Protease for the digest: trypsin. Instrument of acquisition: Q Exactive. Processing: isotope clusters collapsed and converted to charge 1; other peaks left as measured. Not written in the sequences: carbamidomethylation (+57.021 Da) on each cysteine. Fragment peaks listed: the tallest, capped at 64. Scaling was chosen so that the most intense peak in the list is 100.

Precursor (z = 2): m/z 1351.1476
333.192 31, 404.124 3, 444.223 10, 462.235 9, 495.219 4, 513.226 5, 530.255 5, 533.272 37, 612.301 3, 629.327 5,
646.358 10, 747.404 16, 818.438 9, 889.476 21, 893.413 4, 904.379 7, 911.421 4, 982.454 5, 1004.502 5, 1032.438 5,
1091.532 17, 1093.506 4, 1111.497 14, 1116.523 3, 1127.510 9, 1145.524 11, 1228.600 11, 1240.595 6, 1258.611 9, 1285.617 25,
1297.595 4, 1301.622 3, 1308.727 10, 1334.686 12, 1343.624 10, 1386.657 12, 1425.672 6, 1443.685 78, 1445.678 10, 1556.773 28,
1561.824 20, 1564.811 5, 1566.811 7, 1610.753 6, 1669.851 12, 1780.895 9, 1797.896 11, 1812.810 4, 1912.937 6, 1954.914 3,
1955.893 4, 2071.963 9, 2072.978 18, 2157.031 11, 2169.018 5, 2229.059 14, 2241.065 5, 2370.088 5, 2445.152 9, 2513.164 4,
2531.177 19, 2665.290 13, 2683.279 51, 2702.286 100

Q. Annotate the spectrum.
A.
y2: 333.192
int. CDQ: 404.124
y3-H2O: 444.223
y3: 462.235
b6-NH3: 513.226
b6: 530.255
y4: 533.272
b7-NH3: 612.301
b7: 629.327
y5: 646.358
y6: 747.404
y7: 818.438
y8: 889.476
b9: 904.379
y9: 1004.502
b10: 1032.438
y10: 1091.532
b11-H2O: 1127.510
b11: 1145.524
y11: 1228.600
b12-H2O: 1240.595
b12: 1258.611
y12: 1285.617
y25^2: 1301.622
y13: 1386.657
y14-H2O: 1425.672
y14: 1443.685
y15: 1556.773
b16: 1610.753
y16: 1669.851
y17-NH3: 1780.895
y17: 1797.896
b18: 1812.810
y18: 1912.937
b20: 1954.914
y19: 2072.978
b22: 2169.018
y21: 2229.059
y24-H2O: 2513.164
y24: 2531.177

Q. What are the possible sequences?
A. VASTNGVCDQLIGTGHSDAATIAEWK
Reliability: 99%
Alternatives: n/a

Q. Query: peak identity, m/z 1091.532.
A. That peak, m/z 1091.532, is y10: the last 10 residues (SDAATIAEWK), charge 1+.

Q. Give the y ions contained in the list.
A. y2, y3, y4, y5, y6, y7, y8, y9, y10, y11, y12, y13, y14, y15, y16, y17, y18, y19, y21, y24 and y25.

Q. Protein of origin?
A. Spectrin beta chain (NEMVEDRAFT_v1g165235, A7S1C0), residues 1735 to 1760.